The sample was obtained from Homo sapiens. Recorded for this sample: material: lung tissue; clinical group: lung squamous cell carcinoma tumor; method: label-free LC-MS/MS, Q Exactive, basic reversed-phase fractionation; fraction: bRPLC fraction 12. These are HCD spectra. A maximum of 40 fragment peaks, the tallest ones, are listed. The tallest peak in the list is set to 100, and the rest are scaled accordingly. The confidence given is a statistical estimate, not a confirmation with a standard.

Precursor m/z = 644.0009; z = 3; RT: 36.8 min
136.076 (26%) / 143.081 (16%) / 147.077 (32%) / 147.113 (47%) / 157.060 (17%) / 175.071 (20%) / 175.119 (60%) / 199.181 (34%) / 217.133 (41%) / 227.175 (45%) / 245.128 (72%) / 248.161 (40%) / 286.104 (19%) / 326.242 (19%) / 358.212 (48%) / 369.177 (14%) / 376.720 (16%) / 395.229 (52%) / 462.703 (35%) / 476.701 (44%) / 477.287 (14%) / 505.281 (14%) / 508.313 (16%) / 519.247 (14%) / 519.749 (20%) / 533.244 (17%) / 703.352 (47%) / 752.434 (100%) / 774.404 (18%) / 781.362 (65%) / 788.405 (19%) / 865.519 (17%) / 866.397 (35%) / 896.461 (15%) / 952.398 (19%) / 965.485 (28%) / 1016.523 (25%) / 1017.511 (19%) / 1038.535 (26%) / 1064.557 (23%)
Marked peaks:
y1	147.11
y2	248.16
y3	395.23
y4	508.31
y6	752.43
y6^2+	376.72
y7	865.52
b2	175.07
b9	952.40
b9^2+	476.70
b10^2+	533.24
b2-18	157.06
b3-18	286.10
a2	147.08
int(IPF)	358.21
int(PFIF)	505.28
Assignment: SSEAM[+15.9949]HVGHLIPFIFTK - firm, 99%
Modified residues: oxidation on M5; Theoretical neutral mass: 1928.9819 Da; Error: -0.5 ppm; Backbone bonds with an ion: 8 of 16; Source protein: Tryptophan--tRNA ligase, cytoplasmic (WARS1, P23381); Organism: Homo sapiens; Neutral mass: 1928.981 Da; Order not fixed by the main ion series: E3-H9, P12-F13